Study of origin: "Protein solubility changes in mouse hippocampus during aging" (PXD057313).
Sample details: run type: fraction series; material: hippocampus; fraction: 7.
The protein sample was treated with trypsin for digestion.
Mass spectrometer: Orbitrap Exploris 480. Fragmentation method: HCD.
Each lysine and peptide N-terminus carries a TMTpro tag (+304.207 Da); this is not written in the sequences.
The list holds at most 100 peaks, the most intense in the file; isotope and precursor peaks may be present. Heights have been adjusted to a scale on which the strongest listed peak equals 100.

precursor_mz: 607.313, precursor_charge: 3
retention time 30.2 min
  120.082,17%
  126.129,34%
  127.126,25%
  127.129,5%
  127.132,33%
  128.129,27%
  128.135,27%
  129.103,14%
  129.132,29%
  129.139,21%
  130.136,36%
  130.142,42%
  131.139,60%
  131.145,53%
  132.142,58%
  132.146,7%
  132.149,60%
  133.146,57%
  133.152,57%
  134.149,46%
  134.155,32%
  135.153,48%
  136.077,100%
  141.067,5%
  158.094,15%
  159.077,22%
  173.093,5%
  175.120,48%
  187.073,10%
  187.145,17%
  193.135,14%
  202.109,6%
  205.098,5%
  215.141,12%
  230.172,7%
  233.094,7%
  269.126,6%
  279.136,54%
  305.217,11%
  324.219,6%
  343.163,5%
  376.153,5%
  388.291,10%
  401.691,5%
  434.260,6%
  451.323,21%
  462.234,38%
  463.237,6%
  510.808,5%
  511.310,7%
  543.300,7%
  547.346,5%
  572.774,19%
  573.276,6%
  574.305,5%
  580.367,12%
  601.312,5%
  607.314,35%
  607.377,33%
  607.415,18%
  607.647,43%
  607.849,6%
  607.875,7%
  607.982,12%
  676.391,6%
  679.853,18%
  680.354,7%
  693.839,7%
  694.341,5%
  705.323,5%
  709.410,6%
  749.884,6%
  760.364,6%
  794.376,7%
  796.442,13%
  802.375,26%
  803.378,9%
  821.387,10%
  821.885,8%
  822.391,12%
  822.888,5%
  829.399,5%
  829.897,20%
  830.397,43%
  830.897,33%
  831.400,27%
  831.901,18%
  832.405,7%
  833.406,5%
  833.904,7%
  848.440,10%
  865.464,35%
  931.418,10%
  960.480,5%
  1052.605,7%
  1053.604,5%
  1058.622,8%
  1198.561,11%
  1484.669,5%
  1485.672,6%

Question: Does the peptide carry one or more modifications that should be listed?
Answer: Nope.

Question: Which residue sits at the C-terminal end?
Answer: R, that is, arginine.

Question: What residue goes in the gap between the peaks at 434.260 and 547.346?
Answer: Spacing 113.086 -> leucine or isoleucine (L/I), residue mass 113.084.

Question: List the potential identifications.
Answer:
1) ELEGREPQDASER - 99%

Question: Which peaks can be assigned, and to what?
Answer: y1 at 175.120, y4 at 462.234, y6 at 705.323, y7 at 802.375, y7++ at 401.691, y8 at 931.418, y10++ at 572.774, y12++ at 693.839, b1 at 434.260, b2 at 547.346, b3 at 676.391, b9++ at 679.853, y1-NH3 at 158.094, b11-H2O++ at 749.884, parent-H2O+++ at 601.312, parent+++ at 607.314, whole tag at 305.217, reporter ion at 126.129, reporter ion at 127.126, reporter ion at 127.129, reporter ion at 127.132, reporter ion at 128.129, reporter ion at 128.135, reporter ion at 129.132, reporter ion at 129.139, reporter ion at 130.136, reporter ion at 130.142, reporter ion at 131.139, reporter ion at 131.145, reporter ion at 132.142, reporter ion at 132.146, reporter ion at 132.149, reporter ion at 133.146, reporter ion at 133.152, reporter ion at 134.149, reporter ion at 134.155, reporter ion at 135.153, y4 isotope at 463.237, y10++ isotope at 573.276, parent+++ isotope at 607.647, parent+++ 2nd isotope at 607.982, b9++ isotope at 680.354, y12++ isotope at 694.341, y7 isotope at 803.378